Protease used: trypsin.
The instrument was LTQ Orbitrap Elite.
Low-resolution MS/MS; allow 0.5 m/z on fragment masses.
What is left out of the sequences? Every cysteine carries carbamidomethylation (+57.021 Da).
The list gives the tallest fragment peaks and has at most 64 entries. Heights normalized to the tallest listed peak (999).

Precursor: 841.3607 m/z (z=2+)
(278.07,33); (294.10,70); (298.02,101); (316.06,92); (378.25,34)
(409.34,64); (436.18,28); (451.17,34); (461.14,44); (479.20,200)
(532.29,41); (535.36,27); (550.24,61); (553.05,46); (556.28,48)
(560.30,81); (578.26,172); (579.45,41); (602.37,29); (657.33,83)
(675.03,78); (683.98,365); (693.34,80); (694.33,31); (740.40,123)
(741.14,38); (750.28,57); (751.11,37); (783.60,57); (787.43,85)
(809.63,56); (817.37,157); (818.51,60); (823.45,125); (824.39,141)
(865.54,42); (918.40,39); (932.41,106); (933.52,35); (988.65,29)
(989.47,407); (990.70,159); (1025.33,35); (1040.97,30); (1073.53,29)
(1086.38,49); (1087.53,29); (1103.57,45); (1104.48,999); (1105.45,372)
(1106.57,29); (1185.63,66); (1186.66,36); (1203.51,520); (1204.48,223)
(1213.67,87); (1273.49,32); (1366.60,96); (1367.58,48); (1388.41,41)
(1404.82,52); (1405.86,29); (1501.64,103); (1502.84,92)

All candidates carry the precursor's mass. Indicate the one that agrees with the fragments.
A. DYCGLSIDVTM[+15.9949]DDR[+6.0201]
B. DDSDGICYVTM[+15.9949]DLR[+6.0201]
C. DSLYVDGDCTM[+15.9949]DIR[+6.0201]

It's C: DSLYVDGDCTM[+15.9949]DIR[+6.0201].

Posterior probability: 99%
Peaks accounted for: 294.10 y2+, 298.02 b3-H2O+, 316.06 b3+, 409.34 y3+, 451.17 a4+, 461.14 b4-H2O+, 479.20 b4+, 550.24 a5+, 556.28 y4+, 560.30 b5-H2O+, 578.26 b5+, 579.45 b5+ isotope, 602.37 y10++, 657.33 y5+, 683.98 y11++, 693.34 b6+, 694.33 b6+ isotope, 740.40 y12++, 750.28 b7+, 817.37 y6+, 818.51 y6+ isotope, 932.41 y7+, 933.52 y7+ isotope, 989.47 y8+, 1025.33 b9+, 1086.38 y9-H2O+, 1087.53 y9-H2O+ isotope, 1104.48 y9+, 1105.45 y9+ isotope, 1185.63 y10-H2O+, 1186.66 y10-H2O+ isotope, 1203.51 y10+, 1204.48 y10+ isotope, 1273.49 b11+, 1366.60 y11+, 1367.58 y11+ isotope, 1388.41 b12+, 1501.64 b13+